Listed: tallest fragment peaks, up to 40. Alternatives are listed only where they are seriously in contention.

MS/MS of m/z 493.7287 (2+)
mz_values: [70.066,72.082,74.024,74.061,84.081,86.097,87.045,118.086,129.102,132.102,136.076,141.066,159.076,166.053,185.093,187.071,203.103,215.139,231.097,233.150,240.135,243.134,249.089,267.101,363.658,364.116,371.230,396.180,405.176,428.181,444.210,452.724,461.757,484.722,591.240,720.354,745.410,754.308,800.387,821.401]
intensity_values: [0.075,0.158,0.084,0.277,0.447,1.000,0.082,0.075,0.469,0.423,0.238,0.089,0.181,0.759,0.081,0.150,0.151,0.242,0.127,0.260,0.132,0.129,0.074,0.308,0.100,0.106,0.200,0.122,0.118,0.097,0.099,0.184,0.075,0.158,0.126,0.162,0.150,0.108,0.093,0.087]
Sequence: KEISFDTM(ox)
Estimated probability: 0.85
Not ruled out: GEKEM(ox)YTL [0.05]
Another sequence also explains some of the peaks.
Modifications: oxidation on M8
Chemical formula: C42H67N9O16S
Calculated monoisotopic mass: 985.4426 Da
Precursor mass error: +0.2 ppm
Protein match: Eukaryotic translation initiation factor 3 subunit M (EIF3M, Q7L2H7)
Position in protein: 290-297
Species: Homo sapiens
Measured neutral mass: 985.443 Da
Annotated peaks, taking the likeliest candidate: Imm-L/I = 86.097, y_1 = 166.053, Imm-K-NH3 = 84.081, y_2 = 267.101, Imm-T = 74.061, b_3 = 371.230, b_6 = 720.354, precursor-H2O 2+ = 484.722, y_2-CH4SO = 203.103, b_2-H2O = 240.135, y_3-H2O = 364.116, b_7 = 821.401, y_2-H2O = 249.089

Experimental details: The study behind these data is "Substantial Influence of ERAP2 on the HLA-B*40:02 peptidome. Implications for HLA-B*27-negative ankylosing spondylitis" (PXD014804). Organism: Homo sapiens. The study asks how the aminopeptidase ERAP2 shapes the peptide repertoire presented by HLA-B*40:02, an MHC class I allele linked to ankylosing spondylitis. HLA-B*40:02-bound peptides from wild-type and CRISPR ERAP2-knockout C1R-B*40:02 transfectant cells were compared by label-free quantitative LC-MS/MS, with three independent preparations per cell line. No protease was added before measurement. Which instrument and fragmentation? Q Exactive and HCD.